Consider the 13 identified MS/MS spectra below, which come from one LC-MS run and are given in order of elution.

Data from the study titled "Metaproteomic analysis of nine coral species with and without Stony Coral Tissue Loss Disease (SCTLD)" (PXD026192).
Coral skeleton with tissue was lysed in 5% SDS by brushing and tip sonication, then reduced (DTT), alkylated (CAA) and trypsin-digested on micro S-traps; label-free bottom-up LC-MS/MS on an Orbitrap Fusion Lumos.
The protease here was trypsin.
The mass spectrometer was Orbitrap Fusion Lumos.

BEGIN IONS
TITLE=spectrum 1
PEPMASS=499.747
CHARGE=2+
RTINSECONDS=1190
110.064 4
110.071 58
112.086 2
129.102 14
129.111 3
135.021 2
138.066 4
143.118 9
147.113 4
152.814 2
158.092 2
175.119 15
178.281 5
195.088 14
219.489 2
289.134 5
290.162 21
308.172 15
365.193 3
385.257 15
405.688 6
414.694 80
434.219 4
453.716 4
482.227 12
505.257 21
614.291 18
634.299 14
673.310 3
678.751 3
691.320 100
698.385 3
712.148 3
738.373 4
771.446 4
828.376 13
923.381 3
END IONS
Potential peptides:
1. GLHGEAGAMR [99%]
Monoisotopic mass: 997.4763 Da
Order not shown by the fragments: G1-L2, G7-M9
Ions assigned: 110.071: H immonium, 112.086: R-NH3 immonium, 143.118: a2, 158.092: y1-NH3, 175.119: y1, 195.088: int. HG, 289.134: y2-NH3, 290.162: b3-H2O, 308.172: b3, 365.193: b4, 405.688: y8-H2O(2+), 414.694: y8(2+), 434.219: y4, 505.257: y5, 634.299: y6, 673.310: y7-H2O, 691.320: y7, 828.376: y8

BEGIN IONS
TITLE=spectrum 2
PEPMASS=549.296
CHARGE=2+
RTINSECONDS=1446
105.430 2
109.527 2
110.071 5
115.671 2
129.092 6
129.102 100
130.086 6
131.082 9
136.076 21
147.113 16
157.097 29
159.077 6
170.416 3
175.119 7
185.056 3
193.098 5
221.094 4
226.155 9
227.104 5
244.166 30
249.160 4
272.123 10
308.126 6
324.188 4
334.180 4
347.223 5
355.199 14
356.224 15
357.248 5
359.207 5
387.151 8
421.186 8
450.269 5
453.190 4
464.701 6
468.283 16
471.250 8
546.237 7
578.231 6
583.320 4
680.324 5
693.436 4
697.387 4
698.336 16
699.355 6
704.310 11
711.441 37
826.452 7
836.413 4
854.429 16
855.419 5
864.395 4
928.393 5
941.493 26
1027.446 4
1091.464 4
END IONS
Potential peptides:
1. GVDDPEKLPK [99%]
Monoisotopic mass: 1096.5764 Da
Order not shown by the fragments: G1-V2, P5-K7
Ions assigned: 129.102: a2, 130.086: y1-NH3, 147.113: y1, 157.097: b2, 226.155: y2-H2O, 227.104: int. PE, 244.166: y2, 272.123: b3, 355.199: int. PEK, 356.224: y6(2+), 357.248: y3, 387.151: b4, 468.283: int. PEKL, 471.250: y8(2+), 693.436: y6-H2O, 711.441: y6, 836.413: b8-H2O, 854.429: b8, 941.493: y8

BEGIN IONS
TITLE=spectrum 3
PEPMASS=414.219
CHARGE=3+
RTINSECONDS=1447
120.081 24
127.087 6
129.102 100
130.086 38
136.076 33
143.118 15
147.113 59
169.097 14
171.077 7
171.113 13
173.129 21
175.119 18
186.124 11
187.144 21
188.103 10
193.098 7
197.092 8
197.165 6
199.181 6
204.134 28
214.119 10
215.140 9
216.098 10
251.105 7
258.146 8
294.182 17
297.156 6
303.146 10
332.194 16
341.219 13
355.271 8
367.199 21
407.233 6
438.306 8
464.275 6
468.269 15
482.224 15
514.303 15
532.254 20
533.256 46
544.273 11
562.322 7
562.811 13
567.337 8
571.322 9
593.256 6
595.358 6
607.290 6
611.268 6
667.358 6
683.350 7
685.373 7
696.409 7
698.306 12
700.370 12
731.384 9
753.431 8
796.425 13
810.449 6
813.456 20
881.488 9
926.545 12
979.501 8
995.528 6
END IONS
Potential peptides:
1. KLLTSSEDYGK [99%]
Monoisotopic mass: 1239.6347 Da
Order not shown by the fragments: K1-L3, T4-S5
Ions assigned: 129.102: y1-H2O, 130.086: y1-NH3, 136.076: Y immonium, 147.113: y1, 186.124: y2-H2O, 204.134: y2, 355.271: b3, 367.199: y3, 438.306: b4-H2O, 482.224: y4, 593.256: y5-H2O, 611.268: y5, 698.306: y6
Apparently also in the isolation window: VNTLIRPDGQK [z=3] - 214.119: b2, 332.194: y3, 544.273: y5, 700.370: y6, 813.456: y7, 926.545: y8

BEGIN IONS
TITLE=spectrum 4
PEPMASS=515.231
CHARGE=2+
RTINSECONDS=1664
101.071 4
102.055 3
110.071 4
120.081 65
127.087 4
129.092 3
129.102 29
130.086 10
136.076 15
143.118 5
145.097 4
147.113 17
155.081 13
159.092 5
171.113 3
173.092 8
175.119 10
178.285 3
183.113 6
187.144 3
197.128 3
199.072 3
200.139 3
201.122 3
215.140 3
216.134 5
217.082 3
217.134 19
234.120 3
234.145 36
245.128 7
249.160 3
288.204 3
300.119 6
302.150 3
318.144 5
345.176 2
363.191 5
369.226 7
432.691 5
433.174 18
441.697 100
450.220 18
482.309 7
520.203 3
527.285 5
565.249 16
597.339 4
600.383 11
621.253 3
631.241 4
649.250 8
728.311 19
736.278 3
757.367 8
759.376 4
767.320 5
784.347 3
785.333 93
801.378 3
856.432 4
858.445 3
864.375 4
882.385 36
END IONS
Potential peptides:
1. FPGYDSESK [99%]
Monoisotopic mass: 1028.4451 Da
Order not shown by the fragments: none
Ions assigned: 102.055: E immonium, 120.081: F immonium, 127.087: int. PG-CO, 129.102: y1-H2O, 130.086: y1-NH3, 136.076: Y immonium, 147.113: y1, 155.081: int. PG, 199.072: int. SE-H2O, 216.134: y2-H2O, 217.082: int. SE, 217.134: a2, 234.145: y2, 245.128: b2, 302.150: b3, 318.144: int. PGY, 345.176: y3-H2O, 363.191: y3, 432.691: y8-H2O(2+), 433.174: int. PGYD, 441.697: y8(2+), 450.220: y4, 520.203: int. PGYDS, 565.249: y5, 649.250: int. PGYDSE, 728.311: y6, 767.320: y7-H2O, 785.333: y7, 864.375: y8-H2O, 882.385: y8

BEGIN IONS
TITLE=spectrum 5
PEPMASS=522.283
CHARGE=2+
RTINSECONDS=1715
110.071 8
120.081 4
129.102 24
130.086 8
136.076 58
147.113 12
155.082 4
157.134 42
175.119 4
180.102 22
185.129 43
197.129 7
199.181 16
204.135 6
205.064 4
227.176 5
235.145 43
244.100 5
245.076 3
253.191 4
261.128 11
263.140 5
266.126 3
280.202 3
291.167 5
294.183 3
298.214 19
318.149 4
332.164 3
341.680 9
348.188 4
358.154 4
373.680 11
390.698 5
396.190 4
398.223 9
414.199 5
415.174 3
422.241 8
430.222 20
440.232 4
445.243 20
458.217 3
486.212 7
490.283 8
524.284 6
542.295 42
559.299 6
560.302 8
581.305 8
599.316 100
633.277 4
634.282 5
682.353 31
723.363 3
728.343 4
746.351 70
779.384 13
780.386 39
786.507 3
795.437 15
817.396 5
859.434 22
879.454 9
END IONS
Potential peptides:
1. ALIM[Oxidation]GPPGSGK [98%]
Monoisotopic mass: 1042.5481 Da
Order not shown by the fragments: A1-L2, M4-G5
Ions assigned: 129.102: y1-H2O, 130.086: y1-NH3, 147.113: y1, 155.082: int. GP, 157.134: a2, 185.129: b2, 199.181: int. LI-CO, 204.135: y2, 205.064: int. M[Oxidation]G, 227.176: int. LI, 261.128: int. IM[Oxidation], 263.140: y6-NH3(2+), 280.202: b3-H2O, 291.167: y3, 298.214: b3, 318.149: int. IM[Oxidation]G, 341.680: y8-CH4SO(2+), 348.188: y4, 373.680: y8(2+), 396.190: int. PPGSG, 398.223: y9-CH4SO(2+), 430.222: y9(2+), 490.283: p-CH4SO(2+), 524.284: y6-H2O, 542.295: y6, 682.353: y8-CH4SO, 728.343: y8-H2O, 746.351: y8, 795.437: y9-CH4SO, 859.434: y9

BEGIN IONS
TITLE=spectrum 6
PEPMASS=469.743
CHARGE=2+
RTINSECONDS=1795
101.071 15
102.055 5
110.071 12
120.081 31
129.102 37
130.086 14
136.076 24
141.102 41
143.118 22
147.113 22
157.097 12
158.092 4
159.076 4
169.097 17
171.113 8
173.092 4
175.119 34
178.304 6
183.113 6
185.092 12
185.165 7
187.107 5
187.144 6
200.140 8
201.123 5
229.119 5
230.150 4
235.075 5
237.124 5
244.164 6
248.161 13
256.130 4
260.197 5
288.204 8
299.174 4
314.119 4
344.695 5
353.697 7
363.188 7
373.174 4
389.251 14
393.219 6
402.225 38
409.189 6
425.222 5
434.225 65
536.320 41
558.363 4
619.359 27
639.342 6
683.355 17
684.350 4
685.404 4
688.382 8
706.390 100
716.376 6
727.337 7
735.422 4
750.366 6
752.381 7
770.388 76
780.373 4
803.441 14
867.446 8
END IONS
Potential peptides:
1. APSM[Oxidation]FTIR [99%]
Monoisotopic mass: 937.4691 Da
Order not shown by the fragments: none
Ions assigned: 120.081: F immonium, 141.102: a2, 157.097: int. PS-CO, 158.092: y1-NH3, 169.097: b2, 175.119: y1, 185.092: int. PS, 235.075: int. SM[Oxidation], 256.130: b3, 288.204: y2, 389.251: y3, 402.225: y7-CH4SO(2+), 425.222: y7-H2O(2+), 434.225: y7(2+), 536.320: y4, 619.359: y5-CH4SO, 683.355: y5, 706.390: y6-CH4SO, 752.381: y6-H2O, 770.388: y6, 803.441: y7-CH4SO, 867.446: y7

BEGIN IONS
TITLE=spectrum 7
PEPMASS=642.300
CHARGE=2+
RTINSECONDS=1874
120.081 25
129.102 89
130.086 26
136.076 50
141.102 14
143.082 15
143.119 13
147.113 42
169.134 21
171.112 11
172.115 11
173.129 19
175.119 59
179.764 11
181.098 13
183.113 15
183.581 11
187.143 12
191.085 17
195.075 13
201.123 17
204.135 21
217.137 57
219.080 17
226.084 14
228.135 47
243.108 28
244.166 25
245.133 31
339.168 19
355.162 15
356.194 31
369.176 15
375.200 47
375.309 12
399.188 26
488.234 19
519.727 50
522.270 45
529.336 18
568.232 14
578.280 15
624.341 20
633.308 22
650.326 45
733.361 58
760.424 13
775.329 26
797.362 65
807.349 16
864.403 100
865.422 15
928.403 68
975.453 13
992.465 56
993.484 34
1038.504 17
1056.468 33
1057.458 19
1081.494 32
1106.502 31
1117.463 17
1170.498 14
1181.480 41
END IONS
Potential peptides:
1. INQMM[Oxidation]QFAER [98%]
Monoisotopic mass: 1282.5798 Da
Order not shown by the fragments: A8-E9
Ions assigned: 120.081: F immonium, 175.119: y1, 228.135: b2, 339.168: b3-NH3, 356.194: b3, 375.200: y3, 399.188: y6(2+), 519.727: y8-H2O(2+), 522.270: y4, 633.308: y5-NH3, 650.326: y5, 733.361: y6-CH4SO, 797.362: y6, 864.403: y7-CH4SO, 928.403: y7, 992.465: y8-CH4SO, 1056.468: y8, 1106.502: y9-CH4SO, 1170.498: y9

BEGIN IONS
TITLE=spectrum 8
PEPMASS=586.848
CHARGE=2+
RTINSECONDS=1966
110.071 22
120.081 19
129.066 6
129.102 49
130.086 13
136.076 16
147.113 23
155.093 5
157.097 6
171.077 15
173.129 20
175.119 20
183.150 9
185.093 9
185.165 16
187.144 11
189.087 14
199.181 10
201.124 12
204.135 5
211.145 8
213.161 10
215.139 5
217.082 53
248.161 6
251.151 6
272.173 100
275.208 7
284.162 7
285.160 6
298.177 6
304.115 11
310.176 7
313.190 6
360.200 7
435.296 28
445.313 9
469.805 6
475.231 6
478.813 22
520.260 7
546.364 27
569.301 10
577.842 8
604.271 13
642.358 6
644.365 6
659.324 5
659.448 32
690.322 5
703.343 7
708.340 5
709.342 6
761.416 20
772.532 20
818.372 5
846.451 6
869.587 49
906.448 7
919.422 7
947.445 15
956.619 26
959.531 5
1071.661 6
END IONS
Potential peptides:
1. TDSPLLTGLKK [99%]
Monoisotopic mass: 1171.6812 Da
Order not shown by the fragments: T1-D2, G8-L9
Ions assigned: 129.102: y1-H2O, 130.086: y1-NH3, 147.113: y1, 189.087: a2, 217.082: b2, 275.208: y2, 298.177: int. SPL, 304.115: b3, 435.296: y8(2+), 445.313: y4, 469.805: y9-H2O(2+), 478.813: y9(2+), 546.364: y5, 577.842: p-H2O(2+), 659.448: y6, 772.532: y7, 869.587: y8, 956.619: y9

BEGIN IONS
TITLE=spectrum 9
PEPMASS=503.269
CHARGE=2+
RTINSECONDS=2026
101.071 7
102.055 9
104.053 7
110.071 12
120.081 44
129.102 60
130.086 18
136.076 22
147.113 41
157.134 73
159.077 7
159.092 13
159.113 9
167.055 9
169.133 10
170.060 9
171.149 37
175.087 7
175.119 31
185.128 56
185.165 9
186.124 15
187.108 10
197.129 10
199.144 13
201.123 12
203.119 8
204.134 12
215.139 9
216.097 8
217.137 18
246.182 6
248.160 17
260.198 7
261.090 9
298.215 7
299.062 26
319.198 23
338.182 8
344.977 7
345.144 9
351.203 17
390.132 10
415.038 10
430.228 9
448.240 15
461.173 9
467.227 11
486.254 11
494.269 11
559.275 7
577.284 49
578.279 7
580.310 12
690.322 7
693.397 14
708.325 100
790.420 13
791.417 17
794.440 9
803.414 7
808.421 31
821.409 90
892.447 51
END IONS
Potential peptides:
1. LAIMEEATK [99%]
Monoisotopic mass: 1004.5212 Da
Order not shown by the fragments: none
Ions assigned: 102.055: E immonium, 104.053: M immonium, 129.102: y1-H2O, 130.086: y1-NH3, 147.113: y1, 157.134: a2, 185.128: b2, 248.160: y2, 261.090: int. ME, 298.215: b3, 319.198: y3, 390.132: int. MEE, 430.228: y4-H2O, 448.240: y4, 461.173: int. MEEA, 494.269: p-H2O(2+), 559.275: y5-H2O, 577.284: y5, 708.325: y6, 821.409: y7, 892.447: y8

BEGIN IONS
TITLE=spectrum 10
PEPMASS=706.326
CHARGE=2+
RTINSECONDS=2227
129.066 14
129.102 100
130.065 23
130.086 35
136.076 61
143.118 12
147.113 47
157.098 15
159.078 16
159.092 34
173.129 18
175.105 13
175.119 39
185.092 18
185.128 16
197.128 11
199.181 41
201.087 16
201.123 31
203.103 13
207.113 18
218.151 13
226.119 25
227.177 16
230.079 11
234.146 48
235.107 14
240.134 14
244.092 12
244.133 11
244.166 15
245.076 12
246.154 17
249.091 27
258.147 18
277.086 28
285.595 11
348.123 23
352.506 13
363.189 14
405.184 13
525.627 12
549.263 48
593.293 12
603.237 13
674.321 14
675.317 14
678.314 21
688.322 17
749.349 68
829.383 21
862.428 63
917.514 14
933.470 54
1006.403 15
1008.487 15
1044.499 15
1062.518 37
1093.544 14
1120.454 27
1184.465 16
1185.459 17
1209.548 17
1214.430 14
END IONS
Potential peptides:
1. TTM[Oxidation]EAIAEWESK [99%]
Monoisotopic mass: 1410.6337 Da
Order not shown by the fragments: none
Ions assigned: 129.102: y1-H2O, 130.086: y1-NH3, 147.113: y1, 159.092: W immonium, 175.105: a2, 185.092: b2-H2O, 203.103: b2, 234.146: y2, 348.123: int. M[Oxidation]EA, 363.189: y3, 549.263: y4, 678.314: y5, 749.349: y6, 862.428: y7, 933.470: y8, 1044.499: y9-H2O, 1062.518: y9, 1209.548: y10

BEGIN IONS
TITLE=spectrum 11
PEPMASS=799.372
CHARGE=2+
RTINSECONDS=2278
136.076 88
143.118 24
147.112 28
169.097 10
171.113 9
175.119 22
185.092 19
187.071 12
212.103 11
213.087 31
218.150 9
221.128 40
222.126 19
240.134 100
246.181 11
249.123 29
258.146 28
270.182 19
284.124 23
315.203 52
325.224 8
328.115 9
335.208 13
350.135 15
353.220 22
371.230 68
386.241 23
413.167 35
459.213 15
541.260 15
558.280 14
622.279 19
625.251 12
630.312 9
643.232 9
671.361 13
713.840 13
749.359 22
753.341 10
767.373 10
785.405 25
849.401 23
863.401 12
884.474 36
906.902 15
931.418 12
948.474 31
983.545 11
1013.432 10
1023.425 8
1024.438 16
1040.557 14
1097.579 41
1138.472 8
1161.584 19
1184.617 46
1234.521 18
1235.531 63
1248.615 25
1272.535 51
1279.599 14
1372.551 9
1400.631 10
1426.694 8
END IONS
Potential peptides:
1. DAYSGGVVNLYHM[Oxidation]R [90%]
Monoisotopic mass: 1596.7355 Da
Order not shown by the fragments: D1-A2, G5-V7, N9-L10, H12-M13
Ions assigned: 136.076: Y immonium, 175.119: y1, 187.071: b2, 350.135: b3, 459.213: y3, 558.280: y4-CH4SO, 622.279: y4, 671.361: y5-CH4SO, 767.373: p-CH4SO(2+), 785.405: y6-CH4SO, 849.401: y6, 884.474: y7-CH4SO, 948.474: y7, 983.545: y8-CH4SO, 1040.557: y9-CH4SO, 1097.579: y10-CH4SO, 1161.584: y10, 1184.617: y11-CH4SO, 1248.615: y11

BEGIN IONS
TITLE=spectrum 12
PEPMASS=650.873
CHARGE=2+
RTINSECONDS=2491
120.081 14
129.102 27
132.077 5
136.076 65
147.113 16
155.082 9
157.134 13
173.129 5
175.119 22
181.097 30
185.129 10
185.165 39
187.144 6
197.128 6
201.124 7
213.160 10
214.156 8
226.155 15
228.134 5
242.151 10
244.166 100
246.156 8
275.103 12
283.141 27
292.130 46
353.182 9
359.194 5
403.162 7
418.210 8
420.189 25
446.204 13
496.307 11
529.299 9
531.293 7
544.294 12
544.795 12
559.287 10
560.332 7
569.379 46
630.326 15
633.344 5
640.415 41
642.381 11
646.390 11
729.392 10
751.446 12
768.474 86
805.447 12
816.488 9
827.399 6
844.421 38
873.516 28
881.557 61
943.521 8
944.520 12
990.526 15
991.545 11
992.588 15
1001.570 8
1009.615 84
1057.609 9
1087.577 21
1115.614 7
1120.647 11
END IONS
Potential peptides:
1. YQQLQAPLLAR [99%]
Monoisotopic mass: 1299.7299 Da
Order not shown by the fragments: Y1-Q2, P7-L9
Ions assigned: 136.076: Y immonium, 175.119: y1, 214.156: int. QL-CO, 242.151: int. QL, 246.156: y2, 275.103: b2-NH3, 292.130: b2, 403.162: b3-NH3, 420.189: b3, 569.379: y5, 640.415: y6, 751.446: y7-NH3, 768.474: y7, 881.557: y8, 992.588: y9-NH3, 1009.615: y9, 1120.647: y10-NH3
Apparently also in the isolation window: AINQGGLTSIGLR [z=2] - 185.129: b2, 646.390: y6, 873.516: y9, 1001.570: y10, 1115.614: y11

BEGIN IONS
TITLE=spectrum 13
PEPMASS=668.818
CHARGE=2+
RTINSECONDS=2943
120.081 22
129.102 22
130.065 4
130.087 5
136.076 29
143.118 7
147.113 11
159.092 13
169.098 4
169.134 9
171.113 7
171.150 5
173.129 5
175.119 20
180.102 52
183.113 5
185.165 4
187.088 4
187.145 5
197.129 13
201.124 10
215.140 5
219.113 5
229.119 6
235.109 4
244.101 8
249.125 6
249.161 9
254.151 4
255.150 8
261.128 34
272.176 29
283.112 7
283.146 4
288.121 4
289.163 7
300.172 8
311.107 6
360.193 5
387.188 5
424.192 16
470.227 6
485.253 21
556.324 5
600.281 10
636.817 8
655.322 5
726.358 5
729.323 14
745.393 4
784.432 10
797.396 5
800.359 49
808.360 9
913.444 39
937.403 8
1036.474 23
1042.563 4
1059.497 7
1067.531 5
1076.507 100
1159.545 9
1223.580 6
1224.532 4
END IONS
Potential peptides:
1. IM[Oxidation]YLAEDYFR [99%]
Monoisotopic mass: 1335.6169 Da
Order not shown by the fragments: I1-M2, Y8-F9
Ions assigned: 120.081: F immonium, 136.076: Y immonium, 175.119: y1, 197.129: b2-CH4SO, 261.128: b2, 283.112: int. M[Oxidation]Y-CO, 311.107: int. M[Oxidation]Y, 360.193: b3-CH4SO, 424.192: b3, 485.253: y3, 600.281: y4, 636.817: p-CH4SO(2+), 729.323: y5, 800.359: y6, 913.444: y7, 1076.507: y8, 1159.545: y9-CH4SO